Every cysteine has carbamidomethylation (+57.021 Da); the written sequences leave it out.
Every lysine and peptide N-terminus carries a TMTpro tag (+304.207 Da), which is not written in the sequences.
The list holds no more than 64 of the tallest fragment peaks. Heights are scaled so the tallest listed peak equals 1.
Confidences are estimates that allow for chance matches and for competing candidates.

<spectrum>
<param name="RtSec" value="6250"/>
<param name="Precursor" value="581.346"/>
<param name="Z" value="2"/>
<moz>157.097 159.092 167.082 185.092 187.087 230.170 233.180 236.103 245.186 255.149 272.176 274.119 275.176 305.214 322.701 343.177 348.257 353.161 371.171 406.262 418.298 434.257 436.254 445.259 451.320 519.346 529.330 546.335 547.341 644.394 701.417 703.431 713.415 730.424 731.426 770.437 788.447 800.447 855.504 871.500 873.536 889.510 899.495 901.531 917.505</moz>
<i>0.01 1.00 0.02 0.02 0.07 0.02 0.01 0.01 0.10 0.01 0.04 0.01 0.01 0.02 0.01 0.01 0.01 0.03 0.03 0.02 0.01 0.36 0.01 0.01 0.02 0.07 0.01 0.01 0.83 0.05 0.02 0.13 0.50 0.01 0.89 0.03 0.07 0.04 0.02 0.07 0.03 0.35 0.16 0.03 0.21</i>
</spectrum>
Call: ELPSWIL
Conf.: possible, 45%
Close rivals: ELPSWII (possible, 45%)
The sequence fits with Ile and with Leu.
Neutral mass: 1160.677 Da
Ion assignments under the best match: internal PS-CO 157.097; imm. W 159.092; internal PS-H2O 167.082; internal PS 185.092; y2 245.186; internal SW 274.119; tag ion 305.214; internal PSW-H2O 353.161; internal PSW 371.171; a1 406.262; b1 434.257; a2 519.346; b2-H2O 529.330; b2 547.341; b3 644.394; a4 703.431; b4-H2O 713.415; b4 731.426; a5 889.510; b5-H2O 899.495; b5 917.505

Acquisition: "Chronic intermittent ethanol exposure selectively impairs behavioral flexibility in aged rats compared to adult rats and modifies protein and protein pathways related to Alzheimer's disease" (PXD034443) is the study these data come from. Sample origin: Rattus norvegicus. The sample: material: hippocampus; time: aged (70 weeks old at start); tmt mix: ethanol gavage and water gavage rats; fraction: 7. Peptides were produced with trypsin as the protease. Acquisition was done on Q Exactive HF.